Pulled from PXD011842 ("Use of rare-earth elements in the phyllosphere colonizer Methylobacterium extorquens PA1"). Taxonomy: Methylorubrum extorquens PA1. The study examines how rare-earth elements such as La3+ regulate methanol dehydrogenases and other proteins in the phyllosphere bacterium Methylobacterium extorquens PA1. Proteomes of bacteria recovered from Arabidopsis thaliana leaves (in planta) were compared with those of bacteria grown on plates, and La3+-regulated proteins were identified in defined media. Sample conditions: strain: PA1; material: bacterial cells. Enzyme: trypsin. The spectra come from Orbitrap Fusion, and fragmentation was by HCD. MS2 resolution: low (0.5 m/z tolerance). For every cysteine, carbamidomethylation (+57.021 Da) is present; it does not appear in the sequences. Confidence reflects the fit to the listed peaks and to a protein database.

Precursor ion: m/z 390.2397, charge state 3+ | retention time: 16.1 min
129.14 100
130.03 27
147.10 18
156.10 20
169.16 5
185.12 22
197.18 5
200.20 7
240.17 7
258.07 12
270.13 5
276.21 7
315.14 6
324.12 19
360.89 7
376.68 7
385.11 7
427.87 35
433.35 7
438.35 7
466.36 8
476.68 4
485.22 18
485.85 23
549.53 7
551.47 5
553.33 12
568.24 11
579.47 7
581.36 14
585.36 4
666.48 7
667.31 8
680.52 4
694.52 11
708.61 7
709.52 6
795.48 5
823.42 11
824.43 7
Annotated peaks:
| m/z | ion |
|---|---|
| 129.14 | y(1)-H2O |
| 147.10 | y(1) |
| 200.20 | b(2) |
| 258.07 | y(2)-H2O |
| 276.21 | y(2) |
| 315.14 | b(3) |
| 324.12 | y(8)+++ |
| 427.87 | y(7)++ |
| 485.22 | y(8)++ |
| 549.53 | y(9)++ |
| 568.24 | y(5)-NH3 |
| 585.36 | y(5) |
Best hit: AKDLRPVIEK [99%]
Mods: none
Precursor error: -0.2 ppm
Explained intensity: 48%
Bonds covered: 6 of 9
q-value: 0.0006
Protein match: Large ribosomal subunit protein bL17 (rplQ, A9W4R4)
Neutral mass: 1167.697 Da